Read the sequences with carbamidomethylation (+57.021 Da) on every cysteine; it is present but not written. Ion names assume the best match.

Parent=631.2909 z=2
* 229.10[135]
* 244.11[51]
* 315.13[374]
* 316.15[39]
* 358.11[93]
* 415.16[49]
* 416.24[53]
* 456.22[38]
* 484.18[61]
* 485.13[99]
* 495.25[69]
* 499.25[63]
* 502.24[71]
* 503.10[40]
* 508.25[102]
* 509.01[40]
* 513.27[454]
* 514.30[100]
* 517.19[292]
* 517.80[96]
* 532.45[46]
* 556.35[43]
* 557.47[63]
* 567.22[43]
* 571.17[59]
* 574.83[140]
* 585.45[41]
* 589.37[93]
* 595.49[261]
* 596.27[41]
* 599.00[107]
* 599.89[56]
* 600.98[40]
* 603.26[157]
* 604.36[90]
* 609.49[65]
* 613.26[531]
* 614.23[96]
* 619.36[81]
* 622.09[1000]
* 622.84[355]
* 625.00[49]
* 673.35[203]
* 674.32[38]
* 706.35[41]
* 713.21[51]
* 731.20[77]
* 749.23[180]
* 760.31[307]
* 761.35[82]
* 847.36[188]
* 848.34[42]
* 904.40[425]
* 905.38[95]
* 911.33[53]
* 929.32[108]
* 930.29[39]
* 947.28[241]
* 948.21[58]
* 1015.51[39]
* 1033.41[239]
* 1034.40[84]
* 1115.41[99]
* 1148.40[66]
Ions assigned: 229.10 is b2; 315.13 is y3; 358.11 is b3; 415.16 is b4; 416.24 is y4; 484.18 is b5-H2O; 485.13 is b5-NH3; 495.25 is y5-H2O; 502.24 is b5; 508.25 is y10-H2O++; 513.27 is y5; 514.30 is y5 13C; 517.19 is y10++; 571.17 is b6-H2O; 574.83 is y11++; 622.09 is p-H2O++; 673.35 is y6; 674.32 is y6 13C; 731.20 is b7-H2O; 749.23 is b7; 760.31 is y7; 761.35 is y7 13C; 847.36 is y8; 848.34 is y8 13C; 904.40 is y9; 905.38 is y9 13C; 929.32 is b9-H2O; 930.29 is b9-H2O 13C; 947.28 is b9; 948.21 is b9 13C; 1015.51 is y10-H2O; 1033.41 is y10; 1034.40 is y10 13C; 1115.41 is b11; 1148.40 is y11
Peptide: LDEGSSCPTPAK
Confidence: very strong
Competing matches: none
Modified residues: only the fixed ones
Calculated mass: 1260.5656 Da
Error: +1.3 ppm
Backbone bonds with an ion: 10 of 11
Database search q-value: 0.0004
Measured neutral mass: 1260.567 Da
Peptide ends: one end was not made by the enzyme

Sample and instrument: Conditions of this sample: run type: standard; material: synthetic tryptic peptide pool. The peptide ions were fragmented by CID; the mass spectrometer was Orbitrap Fusion ETD. The fragment scans are low resolution (about ±0.5 m/z). These are synthetic peptides, not a digest.